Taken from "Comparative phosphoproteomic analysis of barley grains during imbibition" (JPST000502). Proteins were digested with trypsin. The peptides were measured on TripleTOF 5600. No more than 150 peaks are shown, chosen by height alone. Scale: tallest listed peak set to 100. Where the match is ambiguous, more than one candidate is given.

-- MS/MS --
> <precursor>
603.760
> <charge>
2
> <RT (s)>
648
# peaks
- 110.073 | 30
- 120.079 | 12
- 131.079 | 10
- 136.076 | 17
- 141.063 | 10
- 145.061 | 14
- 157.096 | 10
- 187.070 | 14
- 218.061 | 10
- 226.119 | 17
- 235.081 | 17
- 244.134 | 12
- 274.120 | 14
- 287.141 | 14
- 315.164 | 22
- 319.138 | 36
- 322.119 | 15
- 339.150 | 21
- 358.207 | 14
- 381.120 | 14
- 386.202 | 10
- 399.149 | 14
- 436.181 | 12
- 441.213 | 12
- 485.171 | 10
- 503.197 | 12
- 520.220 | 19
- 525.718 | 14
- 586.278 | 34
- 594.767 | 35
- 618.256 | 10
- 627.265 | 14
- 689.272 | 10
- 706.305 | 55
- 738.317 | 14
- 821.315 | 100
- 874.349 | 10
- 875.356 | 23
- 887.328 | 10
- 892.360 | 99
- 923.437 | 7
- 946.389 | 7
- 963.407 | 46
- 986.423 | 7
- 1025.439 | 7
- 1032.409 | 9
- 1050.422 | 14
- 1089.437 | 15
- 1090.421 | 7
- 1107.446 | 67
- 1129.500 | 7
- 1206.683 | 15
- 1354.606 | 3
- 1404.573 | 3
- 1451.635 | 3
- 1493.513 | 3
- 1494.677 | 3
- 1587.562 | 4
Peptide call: VGSAADWSNHY
How sure: near certain, 99%
Alternative assignments: none close
PTMs: none | Calculated mass: 1205.5102 Da | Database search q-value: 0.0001 | Order taken from the database: S8-N9
Peak assignments:
319.138	y(2)
520.220	y(4)
706.305	y(5)
821.315	y(6)
892.360	y(7)
963.407	y(8)
1050.422	y(9)
525.718	y(9)^2+
1107.446	y(10)
157.096	b(2)
315.164	b(4)
386.202	b(5)
1025.439	b(10)
503.197	y(4)-17
689.272	y(5)-17
874.349	y(7)-18
1032.409	y(9)-18
1089.437	y(10)-18
1090.421	y(10)-17
226.119	b(3)-18
358.207	a(5)
594.767	parent-18^2+
145.061	int(GS)
187.070	int(AD)
110.073	imm H
136.076	imm Y